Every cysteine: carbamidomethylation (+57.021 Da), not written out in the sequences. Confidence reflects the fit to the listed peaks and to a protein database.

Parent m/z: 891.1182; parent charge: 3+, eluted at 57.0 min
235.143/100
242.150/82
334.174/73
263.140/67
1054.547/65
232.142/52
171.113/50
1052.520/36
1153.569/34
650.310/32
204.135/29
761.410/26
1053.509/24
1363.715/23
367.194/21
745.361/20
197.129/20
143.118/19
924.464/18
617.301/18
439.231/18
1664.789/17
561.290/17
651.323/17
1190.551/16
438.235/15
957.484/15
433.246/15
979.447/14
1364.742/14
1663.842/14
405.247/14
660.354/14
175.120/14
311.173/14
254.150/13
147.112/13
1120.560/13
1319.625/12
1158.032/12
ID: YVAVMPPHIGDQPLTGAYTVTLDGR (prob. 90%)
Mods: none | Monoisotopic mass: 2670.3476 Da | Error: -5.5 ppm | Backbone bonds with an ion: 15 of 24 | From protein: Flavin reductase (NADPH) (BLVRB, P30043) | Stretches of unproven order: Y1-V2, H8-I9, G10-Q12, P13-L14, G16-A17, T21-D23
Annotation:
143.118: VA-CO internal
171.113: VA internal
175.120: y1
232.142: y2
235.143: a2
263.140: b2
334.174: b3
405.247: a4
433.246: b4
439.231: b8-H2O++
561.290: y5
617.301: PPHIGD internal
660.354: y6
761.410: y7
924.464: y8
957.484: y18++
1052.520: y10
1054.547: y20++
1153.569: y11
1363.715: y13
1663.842: y16

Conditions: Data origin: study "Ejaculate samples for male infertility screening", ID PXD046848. The biological material was derived from Homo sapiens. Recorded for this sample: material: spermatozoa; clinical group: healthy normozoospermic fertile. The sample was digested using trypsin. The instrument in this experiment was Q Exactive HF.